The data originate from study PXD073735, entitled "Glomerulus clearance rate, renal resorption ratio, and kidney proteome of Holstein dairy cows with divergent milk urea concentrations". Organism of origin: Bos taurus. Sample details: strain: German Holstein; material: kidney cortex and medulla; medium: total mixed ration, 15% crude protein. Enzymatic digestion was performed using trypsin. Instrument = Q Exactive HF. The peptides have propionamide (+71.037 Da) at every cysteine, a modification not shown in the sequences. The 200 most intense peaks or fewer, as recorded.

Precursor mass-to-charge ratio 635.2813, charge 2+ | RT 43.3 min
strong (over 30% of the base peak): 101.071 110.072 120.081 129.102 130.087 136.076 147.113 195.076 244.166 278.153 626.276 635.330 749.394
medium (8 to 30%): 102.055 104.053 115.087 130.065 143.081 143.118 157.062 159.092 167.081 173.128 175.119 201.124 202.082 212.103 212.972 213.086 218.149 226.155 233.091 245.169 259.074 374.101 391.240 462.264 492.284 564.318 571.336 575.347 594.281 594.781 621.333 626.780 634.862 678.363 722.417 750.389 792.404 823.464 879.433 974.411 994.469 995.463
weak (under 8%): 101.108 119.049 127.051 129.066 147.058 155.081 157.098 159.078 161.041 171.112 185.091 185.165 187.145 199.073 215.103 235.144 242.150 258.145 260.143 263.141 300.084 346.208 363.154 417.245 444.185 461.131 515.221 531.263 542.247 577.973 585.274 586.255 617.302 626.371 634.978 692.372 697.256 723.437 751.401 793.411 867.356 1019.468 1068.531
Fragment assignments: {"147.113": "y1 +K", "278.153": "y2 +M", "391.240": "y3 +L", "492.284": "y4 +T", "678.363": "y5 +W", "792.404": "y6 +N", "879.433": "y7 +S", "994.469": "y8 +D", "129.102": "y1-H2O", "130.087": "y1-NH3", "260.143": "y2-H2O", "212.103": "b2-CH4SO", "259.074": "b2-NH3", "374.101": "b3-NH3", "461.131": "b4-NH3", "974.411": "b8-H2O", "101.071": "a1", "626.276": "precursor-H2O^2+", "101.108": "K immonium", "104.053": "M immonium", "159.092": "W immonium", "626.780": "precursor-H2O^2+ isotope", "793.411": "y6 isotope"}
Suggested sequence: QM[Oxidation]DSNWTLMK (0.99)
Modified residues: oxidation on M2 | Formula: C53H84N14O18S2 | Explained intensity: 36% | Backbone bonds with an ion: 8 of 9 | Protein: Xaa-Pro aminopeptidase 1 (XPNPEP1, Q1JPJ2) | Location: 85-94 | Taxon: Bos taurus | Residues whose order the peaks leave open: Q1-M2